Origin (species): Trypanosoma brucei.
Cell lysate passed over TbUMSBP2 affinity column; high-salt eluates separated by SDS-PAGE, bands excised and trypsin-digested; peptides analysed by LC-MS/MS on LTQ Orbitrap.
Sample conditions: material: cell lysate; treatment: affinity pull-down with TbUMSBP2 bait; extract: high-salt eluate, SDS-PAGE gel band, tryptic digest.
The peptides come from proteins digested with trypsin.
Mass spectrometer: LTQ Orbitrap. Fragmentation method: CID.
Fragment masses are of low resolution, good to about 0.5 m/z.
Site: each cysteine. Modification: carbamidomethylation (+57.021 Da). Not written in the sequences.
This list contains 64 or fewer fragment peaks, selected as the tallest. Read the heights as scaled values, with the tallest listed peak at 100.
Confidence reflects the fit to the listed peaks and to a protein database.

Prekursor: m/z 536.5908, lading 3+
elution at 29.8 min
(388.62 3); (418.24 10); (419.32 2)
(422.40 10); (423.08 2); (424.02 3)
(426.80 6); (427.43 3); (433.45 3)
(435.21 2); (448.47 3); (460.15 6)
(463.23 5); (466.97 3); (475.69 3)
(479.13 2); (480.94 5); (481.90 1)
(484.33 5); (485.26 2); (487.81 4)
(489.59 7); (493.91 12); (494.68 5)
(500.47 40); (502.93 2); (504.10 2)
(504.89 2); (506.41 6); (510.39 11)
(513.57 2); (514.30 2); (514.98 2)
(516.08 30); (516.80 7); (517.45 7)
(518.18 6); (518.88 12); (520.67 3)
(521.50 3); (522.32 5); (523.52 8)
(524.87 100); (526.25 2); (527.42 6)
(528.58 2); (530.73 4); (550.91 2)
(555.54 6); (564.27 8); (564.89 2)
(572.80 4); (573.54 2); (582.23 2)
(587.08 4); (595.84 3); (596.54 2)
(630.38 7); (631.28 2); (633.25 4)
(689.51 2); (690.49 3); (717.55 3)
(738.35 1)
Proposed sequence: ETLHCDALLVSVGR plus a calcium ion in place of two protons (+37.947 Da), site not determined, probability 0.90
Protein match: Dihydrolipoyl dehydrogenase (Q04933); Organism: Trypanosoma brucei; Observed mass: 1606.751 Da
Fragment annotation:
418.24  y(4)
419.32  y(4) isotope
422.40  y(11)^3
493.91  y(13)^3